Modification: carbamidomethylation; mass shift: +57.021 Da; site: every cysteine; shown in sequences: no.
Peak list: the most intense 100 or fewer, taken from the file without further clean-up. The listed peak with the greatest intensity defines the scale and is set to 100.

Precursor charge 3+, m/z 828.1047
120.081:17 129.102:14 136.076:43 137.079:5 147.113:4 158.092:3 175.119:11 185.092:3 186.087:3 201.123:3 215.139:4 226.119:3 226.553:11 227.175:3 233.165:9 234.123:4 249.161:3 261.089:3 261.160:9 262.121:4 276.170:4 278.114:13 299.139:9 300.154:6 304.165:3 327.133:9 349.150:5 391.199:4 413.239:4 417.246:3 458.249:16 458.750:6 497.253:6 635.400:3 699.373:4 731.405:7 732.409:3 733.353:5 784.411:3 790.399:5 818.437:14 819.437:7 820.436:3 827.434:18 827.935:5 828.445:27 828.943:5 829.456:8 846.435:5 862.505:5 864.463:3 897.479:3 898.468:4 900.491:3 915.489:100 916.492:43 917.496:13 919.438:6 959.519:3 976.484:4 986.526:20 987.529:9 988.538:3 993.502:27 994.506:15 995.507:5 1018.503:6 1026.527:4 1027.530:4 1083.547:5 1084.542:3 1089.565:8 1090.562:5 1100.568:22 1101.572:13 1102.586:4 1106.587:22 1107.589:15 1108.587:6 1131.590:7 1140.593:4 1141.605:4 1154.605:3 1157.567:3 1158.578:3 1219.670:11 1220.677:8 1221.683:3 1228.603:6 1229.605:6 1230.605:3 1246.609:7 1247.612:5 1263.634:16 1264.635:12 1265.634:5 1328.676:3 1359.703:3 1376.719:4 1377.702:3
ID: FLFKVDNEIIYNAPSSNLLER
Confidence: almost certain, 99%
Modifications: none
Formula: C114H176N28O34
Error: +0.8 ppm
Bonds covered: 13 of 20
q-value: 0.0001
Protein's organism: Fervidobacterium pennivorans
Peaks accounted for:
y8: 915.489
imm(Y): 136.076
y8 M+1: 916.492
b8: 993.502
y10: 1100.568
b9: 1106.587
y9: 986.526
imm(F): 120.081
y11: 1263.634
y8++: 458.249
b9 M+1: 1107.589
b8 M+1: 994.506
y7: 818.437
y10 M+1: 1101.572
internal YN: 278.114
y8 M+2: 917.496
y11 M+1: 1264.635
b10: 1219.670
y1: 175.119
b2: 261.160
y9 M+1: 987.529
a2: 233.165
b10 M+1: 1220.677
b9-NH3: 1089.565
y11-NH3: 1246.609
y6: 731.405
y7 M+1: 819.437
y8++ M+1: 458.750
b9 M+2: 1108.587
b8++: 497.253
b8 M+2: 995.507
y11-NH3 M+1: 1247.612
y11 M+2: 1265.634
y10-NH3: 1083.547
internal YNA: 349.150
imm(Y) M+1: 137.079
b9-NH3 M+1: 1090.562
internal FK: 276.170
b8-NH3: 976.484
y8-NH3: 898.468
y12: 1376.719
internal IYN: 391.199
y1-NH3: 158.092
y10-NH3 M+1: 1084.542
b10 M+2: 1221.683
b13++: 784.411
y6 M+1: 732.409
b7: 864.463
y2: 304.165
internal PS: 185.092
internal NA: 186.087
y8-H2O: 897.479
y9 M+2: 988.538
b20++: 1154.605
internal II: 227.175
y7 M+2: 820.436
y3: 417.246

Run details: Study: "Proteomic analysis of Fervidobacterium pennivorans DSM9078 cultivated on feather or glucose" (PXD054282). Biological source: Fervidobacterium pennivorans DSM 9078. Digestion of the proteins employed trypsin. Which instrument? Orbitrap Exploris 480.